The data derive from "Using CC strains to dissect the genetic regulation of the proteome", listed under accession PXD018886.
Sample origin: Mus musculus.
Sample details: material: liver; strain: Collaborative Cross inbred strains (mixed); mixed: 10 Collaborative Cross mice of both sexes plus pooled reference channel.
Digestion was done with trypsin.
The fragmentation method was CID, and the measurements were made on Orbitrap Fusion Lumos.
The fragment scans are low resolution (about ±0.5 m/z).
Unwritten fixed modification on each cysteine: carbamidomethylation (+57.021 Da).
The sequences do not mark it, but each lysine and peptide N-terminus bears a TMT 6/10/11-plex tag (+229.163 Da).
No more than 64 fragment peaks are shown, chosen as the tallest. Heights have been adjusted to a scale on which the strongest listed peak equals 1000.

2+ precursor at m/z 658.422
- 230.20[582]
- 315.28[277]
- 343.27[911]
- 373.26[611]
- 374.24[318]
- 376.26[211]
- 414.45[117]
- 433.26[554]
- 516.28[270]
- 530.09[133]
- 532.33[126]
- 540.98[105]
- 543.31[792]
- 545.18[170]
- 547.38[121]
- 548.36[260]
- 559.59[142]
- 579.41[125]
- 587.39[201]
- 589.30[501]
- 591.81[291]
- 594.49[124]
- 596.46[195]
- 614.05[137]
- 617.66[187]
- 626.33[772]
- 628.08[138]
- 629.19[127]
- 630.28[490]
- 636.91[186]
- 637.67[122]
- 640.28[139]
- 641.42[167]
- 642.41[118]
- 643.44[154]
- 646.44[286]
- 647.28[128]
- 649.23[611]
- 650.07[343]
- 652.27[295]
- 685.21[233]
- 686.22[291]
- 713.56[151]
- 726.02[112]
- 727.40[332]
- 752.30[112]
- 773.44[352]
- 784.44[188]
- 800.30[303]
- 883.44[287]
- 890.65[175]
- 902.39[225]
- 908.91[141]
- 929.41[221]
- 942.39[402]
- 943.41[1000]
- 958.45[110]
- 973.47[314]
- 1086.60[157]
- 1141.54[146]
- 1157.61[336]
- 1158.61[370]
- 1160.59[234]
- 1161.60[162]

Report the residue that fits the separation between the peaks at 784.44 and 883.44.
The gap equals 99.00 and corresponds to valine (V), which has a residue mass of 99.07.

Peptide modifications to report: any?
The answer is no.

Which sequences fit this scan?
IAELAGVGK
Est. probability: 0.99

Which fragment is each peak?
376.26 y1; 433.26 y2; 532.33 y3; 589.30 y4; 773.44 y6; 902.39 y7; 973.47 y8; 343.27 b1; 543.31 b3; 727.40 b5; 784.44 b6; 883.44 b7; 315.28 a1; 649.23 prec-H2O^2

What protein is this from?
FAD-dependent oxidoreductase domain-containing protein 1 (Foxred1, Q3TQB2), residues 299 to 307.

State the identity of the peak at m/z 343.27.
m/z 343.27 is identified as b1, representing the first residue (I), charge 1+.

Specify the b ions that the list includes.
b1, b3, b5, b6 and b7.

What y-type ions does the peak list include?
y1, y2, y3, y4, y6, y7 and y8.